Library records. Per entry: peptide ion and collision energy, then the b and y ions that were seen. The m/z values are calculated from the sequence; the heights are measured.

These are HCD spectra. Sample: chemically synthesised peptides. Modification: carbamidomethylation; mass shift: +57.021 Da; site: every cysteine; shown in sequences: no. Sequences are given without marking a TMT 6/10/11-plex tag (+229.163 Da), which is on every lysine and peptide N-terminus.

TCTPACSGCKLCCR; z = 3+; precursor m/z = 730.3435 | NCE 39
[175.119,650] = y1
[331.218,500] = b1
[335.150,170] = y2
[483.265,120] = y5(2+)
[491.249,480] = b2
[495.180,180] = y3
[563.280,90] = y6(2+)
[591.791,110] = y7(2+)
[592.296,1000] = b3
[608.264,190] = y4
[635.307,140] = y8(2+)
[715.322,230] = y9(2+)
[760.386,460] = b5
[791.383,360] = b10(2+)
[799.367,1000] = y11(2+)
[847.925,170] = b11(2+)
[849.891,290] = y12(2+)
[920.417,110] = b6
[927.940,120] = b12(2+)
[929.906,370] = y13(2+)
[1007.449,210] = b7
[1007.956,310] = b13(2+)
[1182.574,70] = y7
[1269.606,90] = y8
[1429.637,90] = y9
[1597.727,110] = y11

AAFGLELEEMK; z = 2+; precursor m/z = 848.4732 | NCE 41
[301.207,840] = b1
[372.244,770] = b2
[376.276,1000] = y1
[507.316,240] = y2
[519.313,290] = b3
[576.334,460] = b4
[636.359,160] = y3
[689.418,270] = b5
[765.401,120] = y4
[818.461,420] = b6
[878.485,130] = y5
[931.545,140] = b7
[1007.528,70] = y6
[1060.588,130] = b8
[1177.634,90] = y8
[1189.630,70] = b9
[1320.671,20] = b10
[1324.702,30] = y9
[1395.739,40] = y10

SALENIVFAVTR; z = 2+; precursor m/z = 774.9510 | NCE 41
[175.119,440] = y1
[276.167,100] = y2
[317.202,320] = b1
[375.235,60] = y3
[388.239,370] = b2
[446.272,100] = y4
[501.323,270] = b3
[593.341,120] = y5
[630.366,340] = b4
[692.409,110] = y6
[744.409,1000] = b5
[805.493,60] = y7
[857.493,500] = b6
[919.536,200] = y8
[956.561,270] = b7
[1048.579,130] = y9
[1103.630,80] = b8
[1161.663,110] = y10
[1174.667,50] = b9
[1232.700,110] = y11

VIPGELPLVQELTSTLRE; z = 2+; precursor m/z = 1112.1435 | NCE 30
[304.162,10] = y2
[329.239,640] = b1
[417.246,10] = y3
[442.323,1000] = b2
[539.375,10] = b3
[596.397,20] = b4
[605.325,20] = y5
[693.385,10] = y12(2+)
[706.373,20] = y6
[725.440,100] = b5
[819.457,30] = y7
[838.524,90] = b6
[891.486,40] = y16(2+)
[948.028,30] = y17(2+)
[1038.617,40] = b17(2+)
[1048.660,10] = b8
[1076.558,30] = y9
[1147.729,20] = b9
[1175.627,10] = y10
[1385.763,70] = y12
[1498.848,20] = y13
[1781.964,40] = y16

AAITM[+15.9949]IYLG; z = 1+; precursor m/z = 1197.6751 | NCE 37
[301.207,410] = b1
[372.244,1000] = b2
[485.328,700] = b3
[586.376,900] = b4
[733.412,360] = b5
[846.496,130] = b6
[1009.559,60] = b7
[1122.643,20] = b8

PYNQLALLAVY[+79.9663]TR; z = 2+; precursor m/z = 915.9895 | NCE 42
[175.119,740] = y1
[276.167,190] = y2
[327.223,50] = b1
[490.286,350] = b2
[519.196,170] = y3
[604.329,430] = b3
[618.265,150] = y4
[689.302,350] = y5
[732.388,760] = b4
[802.386,230] = y6
[845.472,450] = b5
[915.470,220] = y7
[916.509,1000] = b6
[986.507,240] = y8
[1029.593,460] = b7
[1099.591,140] = y9
[1142.677,130] = b8
[1213.714,90] = b9
[1341.693,50] = y11

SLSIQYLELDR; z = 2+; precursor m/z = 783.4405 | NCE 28
[175.119,1000] = y1
[290.146,30] = y2
[317.202,270] = b1
[403.230,340] = y3
[430.286,240] = b2
[517.318,170] = b3
[532.273,50] = y4
[630.402,180] = b4
[645.357,60] = y5
[758.461,260] = b5
[808.420,90] = y6
[921.524,200] = b6
[936.479,110] = y7
[1034.608,120] = b7
[1049.563,50] = y8
[1136.595,170] = y9
[1163.651,240] = b8
[1249.679,120] = y10
[1276.735,50] = b9
[1391.762,430] = b10

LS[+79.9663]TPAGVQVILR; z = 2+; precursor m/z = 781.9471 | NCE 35
[175.119,740] = y1
[288.203,130] = y2
[343.254,1000] = b1
[401.287,120] = y3
[476.801,10] = y9(2+)
[500.355,70] = y4
[510.253,140] = b2
[611.300,70] = b3
[628.414,80] = y5
[727.482,30] = y6
[779.390,50] = b5
[784.504,100] = y7
[836.412,110] = b6
[855.541,90] = y8
[935.480,80] = b7
[952.594,840] = y9
[1053.641,440] = y10
[1063.539,50] = b8
[1162.607,50] = b9
[1275.691,30] = b10

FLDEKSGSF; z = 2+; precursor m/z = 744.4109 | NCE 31
[166.086,10] = y1
[253.118,20] = y2
[377.239,400] = b1
[490.323,220] = b2
[546.329,270] = b5(2+)
[589.845,220] = b6(2+)
[605.350,1000] = b3
[618.355,240] = b7(2+)
[661.871,530] = b8(2+)
[734.392,270] = b4
[754.430,340] = y5
[883.472,930] = y6
[998.499,370] = y7
[1091.650,20] = b5
[1111.583,520] = y8

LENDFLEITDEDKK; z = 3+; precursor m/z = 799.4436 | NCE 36
[343.254,440] = b1
[367.270,1000] = y2(2+)
[376.276,550] = y1
[424.784,160] = y3(2+)
[472.297,310] = b2
[489.305,720] = y4(2+)
[546.819,110] = y5(2+)
[586.340,130] = b3
[597.343,160] = y6(2+)
[653.885,230] = y7(2+)
[701.367,880] = b4
[718.406,170] = y8(2+)
[733.534,200] = y2
[774.948,90] = y9(2+)
[848.435,560] = b5
[905.996,50] = y11(2+)
[961.519,320] = b6
[963.017,120] = y12(2+)
[977.603,150] = y4
[1011.028,60] = b13(2+)
[1027.538,160] = y13(2+)
[1090.562,530] = b7
[1092.630,220] = y5
[1193.678,350] = y6
[1203.646,150] = b8
[1304.694,40] = b9
[1306.762,140] = y7
[1419.720,210] = b10
[1435.804,110] = y8
[1663.790,130] = b12

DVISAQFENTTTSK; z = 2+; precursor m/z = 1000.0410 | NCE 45
[345.197,1000] = b1
[376.276,100] = y1
[444.266,390] = b2
[463.308,80] = y2
[557.350,160] = b3
[564.355,50] = y3
[644.382,120] = b4
[665.403,30] = y4
[715.419,50] = b5
[766.451,10] = y5
[843.477,50] = b6
[880.494,10] = y6